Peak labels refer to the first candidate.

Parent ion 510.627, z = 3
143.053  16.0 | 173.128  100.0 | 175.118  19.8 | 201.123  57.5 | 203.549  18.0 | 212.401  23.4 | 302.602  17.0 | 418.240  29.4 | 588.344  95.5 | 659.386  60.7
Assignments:
y1: 175.118
y4: 418.240
y6: 588.344
y7: 659.386
b2: 201.123
a2: 173.128
Match: TVVLAGATSAAGLATAR
Confidence: 0.90
Formula: C65H116N20O22 | Calculated mass: 1528.8573 Da | Cleavages seen: 5 of 16 | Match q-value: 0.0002 | Order taken from the database: T1-V2, V3-A10, G12-L13, A14-A16

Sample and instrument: Origin (species): Microbacterium sp. The sample: strain: Viu2A. Digest: trypsin. The instrument used was Q Exactive HF.